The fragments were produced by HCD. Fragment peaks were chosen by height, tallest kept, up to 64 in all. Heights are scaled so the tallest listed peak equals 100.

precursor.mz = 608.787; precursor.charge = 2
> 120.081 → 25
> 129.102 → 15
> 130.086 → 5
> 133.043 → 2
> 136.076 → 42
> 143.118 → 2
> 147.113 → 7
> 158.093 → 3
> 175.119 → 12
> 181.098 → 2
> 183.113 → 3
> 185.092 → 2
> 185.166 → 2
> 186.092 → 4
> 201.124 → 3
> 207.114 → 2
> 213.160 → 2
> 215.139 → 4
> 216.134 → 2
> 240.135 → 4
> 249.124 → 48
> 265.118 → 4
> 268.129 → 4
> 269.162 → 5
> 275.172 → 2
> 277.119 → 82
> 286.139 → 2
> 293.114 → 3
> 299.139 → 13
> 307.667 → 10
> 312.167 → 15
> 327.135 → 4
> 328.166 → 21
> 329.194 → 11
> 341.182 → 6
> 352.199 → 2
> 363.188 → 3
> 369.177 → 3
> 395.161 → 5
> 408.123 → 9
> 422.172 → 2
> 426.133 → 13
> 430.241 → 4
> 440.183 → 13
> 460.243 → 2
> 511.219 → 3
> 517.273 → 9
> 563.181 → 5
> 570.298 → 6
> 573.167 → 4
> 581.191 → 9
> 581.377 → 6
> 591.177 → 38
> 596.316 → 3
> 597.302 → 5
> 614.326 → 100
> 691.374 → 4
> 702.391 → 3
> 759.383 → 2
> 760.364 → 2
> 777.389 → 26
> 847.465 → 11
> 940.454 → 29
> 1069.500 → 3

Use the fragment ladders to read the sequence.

The neutral mass is 1215.559 Da for the 2+ precursor at m/z 608.787.

Reading the y ions from the C-terminus, with water plus a proton (19.018) as the start:
y1 175.119: +156.101 = R
y3 329.194: +154.075 = a gap that may be G + P (this step gives no order)
y4 430.241: +101.047 = T
y5 517.273: +87.032 = S
y6 614.326: +97.053 = P
y7 777.389: +163.063 = Y
y8 940.454: +163.065 = Y
y9 1069.500: +129.046 = E
Subtracting the last y ion from MH+: 147.07 = F

b series, read from the N-terminus, beginning at a proton (1.007):
b2 277.119: +276.112 = a gap that may be E + F (this step gives no order)
b3 440.183: +163.064 = Y

Partial sequence: FEYYPST{154.075}R.

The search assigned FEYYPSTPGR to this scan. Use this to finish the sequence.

PG accounts for the 154.075 gap (calc. 154.074).
The whole peptide comes to 1215.556 Da, against 1215.559 measured.

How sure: 0.99
Assigned peaks: y6 614.326, b2 277.119, a2 249.124, immonium Y 136.076, y8 940.454, y7 777.389, immonium F 120.081, y3-NH3 312.167, b3 440.183, int(YY-CO) 299.139, y1 175.119, y3 329.194, y6++ 307.667, y5 517.273, y6-NH3 597.302, int(YY) 327.135, y4 430.241, int(EY-CO) 265.118, int(PST-H2O) 268.129, y6-H2O 596.316, int(EY) 293.114, int(YYPS) 511.219, y9 1069.500, y1-NH3 158.093, b3-H2O 422.172, int(PST) 286.139, y7-H2O 759.383, y7-NH3 760.364, int(PS) 185.092